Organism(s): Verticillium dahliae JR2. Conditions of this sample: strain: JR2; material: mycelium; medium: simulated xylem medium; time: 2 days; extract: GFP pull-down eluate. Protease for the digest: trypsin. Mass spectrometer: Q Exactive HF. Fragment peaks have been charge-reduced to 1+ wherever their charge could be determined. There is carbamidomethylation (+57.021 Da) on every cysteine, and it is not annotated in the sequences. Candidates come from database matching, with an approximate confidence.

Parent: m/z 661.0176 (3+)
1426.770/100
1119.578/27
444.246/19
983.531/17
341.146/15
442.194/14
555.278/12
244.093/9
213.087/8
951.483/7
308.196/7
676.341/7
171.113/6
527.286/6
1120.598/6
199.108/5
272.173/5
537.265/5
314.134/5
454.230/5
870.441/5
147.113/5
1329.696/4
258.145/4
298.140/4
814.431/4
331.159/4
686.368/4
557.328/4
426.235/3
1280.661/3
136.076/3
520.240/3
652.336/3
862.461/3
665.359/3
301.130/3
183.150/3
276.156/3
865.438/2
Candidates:
1. TPDQLPPLPAHQELPAEK (prob. 99%)
Modified residues: none; Formula: C89H141N23O28; Calculated mass: 1980.0316 Da; Precursor mass error: -0.3 ppm; Share of listed intensity explained: 83%; Bond coverage: 13 of 17; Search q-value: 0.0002; Protein: Inorganic pyrophosphatase (BJF96_g1998, A0A2J8CCJ2); Protein positions: 257-274; Protein's organism: Verticillium dahliae; Specificity: one end was not made by the enzyme; Order not shown by the fragments: T1-P2, P7-L8, P9-A10, P15-A16
Peak annotations: 1426.770 y13, 1119.578 y10, 444.246 y4, 341.146 internal-PDQ, 442.194 b4, 555.278 b5, 244.093 internal-DQ, 213.087 internal-PD, 951.483 y8, 308.196 internal-LPP, 676.341 internal-PAHQEL, 171.113 a2, 527.286 a5, 199.108 b2, 537.265 b5-H2O, 314.134 b3, 454.230 internal-PDQL, 147.113 y1, 258.145 y2-H2O, 298.140 internal-PAE, 814.431 y7, 686.368 y6, 557.328 y5, 426.235 y4-H2O, 652.336 b6, 862.461 b8, 665.359 y12²⁺, 276.156 y2